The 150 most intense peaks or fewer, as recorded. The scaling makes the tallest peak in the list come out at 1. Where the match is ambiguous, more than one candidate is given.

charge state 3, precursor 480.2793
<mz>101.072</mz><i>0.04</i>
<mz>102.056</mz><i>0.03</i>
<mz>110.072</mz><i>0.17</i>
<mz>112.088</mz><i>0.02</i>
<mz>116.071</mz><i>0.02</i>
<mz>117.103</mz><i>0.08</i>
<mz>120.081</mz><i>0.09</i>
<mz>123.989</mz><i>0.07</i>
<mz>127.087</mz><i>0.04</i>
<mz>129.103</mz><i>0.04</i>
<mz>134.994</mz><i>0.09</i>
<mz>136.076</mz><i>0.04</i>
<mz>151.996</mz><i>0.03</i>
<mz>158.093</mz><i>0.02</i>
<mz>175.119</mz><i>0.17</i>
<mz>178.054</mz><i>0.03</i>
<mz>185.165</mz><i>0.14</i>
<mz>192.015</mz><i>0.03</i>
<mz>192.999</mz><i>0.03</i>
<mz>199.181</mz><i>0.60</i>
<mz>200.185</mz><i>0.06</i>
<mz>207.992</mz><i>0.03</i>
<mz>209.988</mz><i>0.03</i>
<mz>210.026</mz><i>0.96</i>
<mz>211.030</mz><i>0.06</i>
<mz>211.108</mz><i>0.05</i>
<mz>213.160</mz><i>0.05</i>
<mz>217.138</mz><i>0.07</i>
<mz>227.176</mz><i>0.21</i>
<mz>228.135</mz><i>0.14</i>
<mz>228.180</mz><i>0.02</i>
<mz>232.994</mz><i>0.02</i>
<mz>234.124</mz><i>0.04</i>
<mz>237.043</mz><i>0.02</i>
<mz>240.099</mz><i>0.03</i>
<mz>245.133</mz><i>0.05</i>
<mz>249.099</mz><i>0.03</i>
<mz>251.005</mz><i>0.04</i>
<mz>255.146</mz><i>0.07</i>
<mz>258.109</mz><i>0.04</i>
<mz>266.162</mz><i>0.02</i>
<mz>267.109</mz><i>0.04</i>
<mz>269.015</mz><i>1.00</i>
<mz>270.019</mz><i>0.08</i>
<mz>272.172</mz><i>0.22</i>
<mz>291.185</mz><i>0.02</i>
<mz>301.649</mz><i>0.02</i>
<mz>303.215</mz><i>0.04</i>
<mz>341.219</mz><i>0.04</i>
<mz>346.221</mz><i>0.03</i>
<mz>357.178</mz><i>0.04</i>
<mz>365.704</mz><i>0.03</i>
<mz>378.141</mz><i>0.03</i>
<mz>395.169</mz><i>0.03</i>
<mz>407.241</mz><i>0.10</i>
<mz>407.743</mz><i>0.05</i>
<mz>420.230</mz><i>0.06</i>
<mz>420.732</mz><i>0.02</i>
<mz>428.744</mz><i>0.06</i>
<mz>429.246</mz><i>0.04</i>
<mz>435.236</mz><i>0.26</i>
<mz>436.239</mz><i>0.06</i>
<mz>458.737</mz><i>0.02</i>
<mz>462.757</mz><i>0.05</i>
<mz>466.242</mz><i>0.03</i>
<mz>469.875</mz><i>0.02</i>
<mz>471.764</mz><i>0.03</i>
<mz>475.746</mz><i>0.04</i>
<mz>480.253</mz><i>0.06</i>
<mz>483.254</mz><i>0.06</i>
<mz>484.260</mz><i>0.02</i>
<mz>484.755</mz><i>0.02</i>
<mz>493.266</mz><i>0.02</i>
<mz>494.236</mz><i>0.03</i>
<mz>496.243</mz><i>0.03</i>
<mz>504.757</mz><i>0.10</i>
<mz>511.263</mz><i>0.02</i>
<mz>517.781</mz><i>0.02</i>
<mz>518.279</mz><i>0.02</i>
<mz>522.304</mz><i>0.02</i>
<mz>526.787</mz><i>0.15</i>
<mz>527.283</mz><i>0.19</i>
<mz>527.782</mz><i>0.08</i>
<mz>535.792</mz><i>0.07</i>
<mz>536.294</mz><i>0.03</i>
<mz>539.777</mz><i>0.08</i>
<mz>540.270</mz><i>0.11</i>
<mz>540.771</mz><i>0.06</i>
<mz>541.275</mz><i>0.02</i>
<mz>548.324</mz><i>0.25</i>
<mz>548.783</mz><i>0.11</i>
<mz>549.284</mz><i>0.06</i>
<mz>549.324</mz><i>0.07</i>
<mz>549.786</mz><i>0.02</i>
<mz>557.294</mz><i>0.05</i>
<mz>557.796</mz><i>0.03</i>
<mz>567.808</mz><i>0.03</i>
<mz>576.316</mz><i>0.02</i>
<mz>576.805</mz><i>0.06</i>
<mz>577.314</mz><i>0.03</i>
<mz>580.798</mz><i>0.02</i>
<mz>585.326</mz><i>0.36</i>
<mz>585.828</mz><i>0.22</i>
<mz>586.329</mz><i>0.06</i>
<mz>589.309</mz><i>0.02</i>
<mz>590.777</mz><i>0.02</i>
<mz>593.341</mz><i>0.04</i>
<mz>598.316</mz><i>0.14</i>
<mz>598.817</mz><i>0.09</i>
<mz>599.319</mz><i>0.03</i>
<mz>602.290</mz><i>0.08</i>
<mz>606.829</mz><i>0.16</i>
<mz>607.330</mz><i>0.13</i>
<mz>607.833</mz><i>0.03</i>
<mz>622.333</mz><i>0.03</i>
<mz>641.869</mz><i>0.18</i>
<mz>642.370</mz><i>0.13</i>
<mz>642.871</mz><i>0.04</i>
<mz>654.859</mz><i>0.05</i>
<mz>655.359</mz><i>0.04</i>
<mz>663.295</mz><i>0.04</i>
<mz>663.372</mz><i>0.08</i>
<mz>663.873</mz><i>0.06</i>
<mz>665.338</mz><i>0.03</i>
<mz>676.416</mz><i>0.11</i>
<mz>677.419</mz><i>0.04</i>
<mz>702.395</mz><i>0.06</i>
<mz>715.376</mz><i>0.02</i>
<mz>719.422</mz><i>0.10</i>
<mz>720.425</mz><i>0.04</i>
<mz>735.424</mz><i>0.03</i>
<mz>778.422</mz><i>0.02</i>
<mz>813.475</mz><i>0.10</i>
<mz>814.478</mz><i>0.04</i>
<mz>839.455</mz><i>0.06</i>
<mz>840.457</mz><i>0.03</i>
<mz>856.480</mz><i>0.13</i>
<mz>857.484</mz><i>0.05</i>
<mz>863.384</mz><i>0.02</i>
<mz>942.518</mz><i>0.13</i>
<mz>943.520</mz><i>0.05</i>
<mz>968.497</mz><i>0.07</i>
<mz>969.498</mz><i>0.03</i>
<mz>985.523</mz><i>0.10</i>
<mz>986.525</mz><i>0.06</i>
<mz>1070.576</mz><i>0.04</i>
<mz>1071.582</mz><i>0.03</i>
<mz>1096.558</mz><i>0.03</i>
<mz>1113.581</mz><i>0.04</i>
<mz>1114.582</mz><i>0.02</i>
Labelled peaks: 175.119 is y_1 +R | 272.172 is y_2 +P | 435.236 is y_3 +Y | 548.324 is y_4 +I | 719.422 is y_5 +K[Carbamyl] | 856.480 is y_6 +H | 428.744 is y_6(2+) | 985.523 is y_7 +E | 493.266 is y_7(2+) | 1113.581 is y_8 +Q | 557.294 is y_8(2+) | 606.829 is y_9(2+) +V | 663.372 is y_10(2+) +L | 227.176 is b_2 +IL | 158.093 is y_1-17 | 255.146 is y_2-17 | 839.455 is y_6-17 | 420.230 is y_6-17(2+) | 968.497 is y_7-17 | 484.755 is y_7-17(2+) | 1096.558 is y_8-17 | 548.783 is y_8-17(2+) | 598.316 is y_9-17(2+) | 654.859 is y_10-17(2+) | 702.395 is b_6-18 | 199.181 is a_2 | 341.219 is int. LVQ | 357.178 is int. VQE | 395.169 is int. QEH | 494.236 is int. VQEH | 101.072 is Q immonium | 102.056 is E immonium | 110.072 is H immonium | 112.088 is R-17 immonium | 136.076 is Y immonium | 200.185 is a_2+i | 228.180 is b_2+i | 420.732 is y_6-17(2+)+i | 429.246 is y_6(2+)+i | 436.239 is y_3+i | 549.284 is y_8-17(2+)+i | 549.324 is y_4+i | 549.786 is y_8-17(2+)+2i | 557.796 is y_8(2+)+i | 598.817 is y_9-17(2+)+i | 599.319 is y_9-17(2+)+2i | 607.330 is y_9(2+)+i | 607.833 is y_9(2+)+2i | 655.359 is y_10-17(2+)+i | 663.873 is y_10(2+)+i | 720.425 is y_5+i | 840.457 is y_6-17+i | 857.484 is y_6+i | 969.498 is y_7-17+i | 986.525 is y_7+i | 1114.582 is y_8+i
Hits:
1. ILVQEHK[Carbamyl]IYPR (prob. 90%)
Modifications: carbamylation on K7 | Chemical formula: C66H107N19O17 | Error: +4.7 ppm | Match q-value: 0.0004 | Precursor neutral mass: 1437.816 Da | Order not shown by the fragments: none

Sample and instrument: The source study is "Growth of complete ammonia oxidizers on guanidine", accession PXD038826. Material from Candidatus Nitrospira inopinata was analysed. Protease for the digest: trypsin. Mass spectrometer Q Exactive HF, fragmentation HCD.